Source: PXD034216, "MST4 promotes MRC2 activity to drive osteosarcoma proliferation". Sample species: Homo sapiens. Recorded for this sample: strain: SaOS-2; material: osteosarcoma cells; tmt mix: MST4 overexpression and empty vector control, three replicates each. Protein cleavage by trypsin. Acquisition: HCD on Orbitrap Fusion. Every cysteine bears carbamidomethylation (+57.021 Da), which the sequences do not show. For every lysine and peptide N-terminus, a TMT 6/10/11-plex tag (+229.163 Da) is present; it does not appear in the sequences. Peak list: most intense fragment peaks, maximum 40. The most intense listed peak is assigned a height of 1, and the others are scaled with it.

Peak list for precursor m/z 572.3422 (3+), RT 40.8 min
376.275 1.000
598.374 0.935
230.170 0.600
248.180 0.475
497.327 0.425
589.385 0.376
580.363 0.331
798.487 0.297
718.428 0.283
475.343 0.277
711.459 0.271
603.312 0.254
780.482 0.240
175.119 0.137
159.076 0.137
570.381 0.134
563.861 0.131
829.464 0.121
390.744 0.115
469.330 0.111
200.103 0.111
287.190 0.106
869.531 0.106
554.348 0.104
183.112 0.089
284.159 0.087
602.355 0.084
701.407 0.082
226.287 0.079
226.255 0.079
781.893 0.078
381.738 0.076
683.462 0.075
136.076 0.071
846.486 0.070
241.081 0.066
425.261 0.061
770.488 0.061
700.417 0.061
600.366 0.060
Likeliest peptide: GPLTISAQENVK (confidence 99%)
Chemical formula: C70[13C]8H133N17[15N]2O23
Theoretical neutral mass: 1714.0031 Da
Explained intensity: 74%
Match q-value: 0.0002
Protein: Intersectin-1 (ITSN1, Q15811)
Location: 730-741
Precursor neutral mass: 1714.005 Da
Stretches of unproven order: P2-L3
Marked peaks: 159.076 is internal-SA; 200.103 is internal-AQ; 230.170 is tag ion; 287.190 is b1; 376.275 is y1; 469.330 is a3; 475.343 is y2; 497.327 is b3; 570.381 is a4; 580.363 is b4-H2O; 589.385 is y3; 598.374 is b4; 683.462 is a5; 700.417 is y4-H2O; 701.407 is y4-NH3; 711.459 is b5; 718.428 is y4; 780.482 is b6-H2O; 798.487 is b6; 829.464 is y5-NH3; 846.486 is y5; 869.531 is b7